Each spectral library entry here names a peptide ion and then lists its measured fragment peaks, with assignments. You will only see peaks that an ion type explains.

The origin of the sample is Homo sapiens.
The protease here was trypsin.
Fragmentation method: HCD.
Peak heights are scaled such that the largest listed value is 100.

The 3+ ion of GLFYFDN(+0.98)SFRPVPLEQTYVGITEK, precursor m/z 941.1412
120.081 <100> imm(F);
129.102 <22> y1-H2O;
136.076 <32> imm(Y);
143.118 <24> a2;
171.113 <15> b2;
258.145 <6> y2-H2O;
283.144 <20> int FY-CO;
311.139 <9> int FY;
318.181 <24> b3;
340.187 <3> int PLE;
377.202 <15> y3;
453.250 <3> a4;
468.245 <2> int PLEQ;
481.245 <3> b4;
490.287 <2> y4;
547.308 <17> y5;
646.379 <6> y6;
680.864 <2> y12-NH3++;
689.368 <5> y12++;
809.437 <7> y7;
1040.046 <12> y18++;
1089.052 <6> y19-NH3++;
1097.559 <18> y19++;
1098.058 <27> y19++ isotope;
1167.588 <5> y10;
1171.093 <28> y20++;
1244.120 <4> y21-NH3++;
1252.629 <15> y21++;
1326.160 <4> y22++;
1326.657 <10> y22++ isotope;
1377.724 <8> y12;
1444.698 <5> b12;
1573.858 <2> y14
Chance of being right: 85%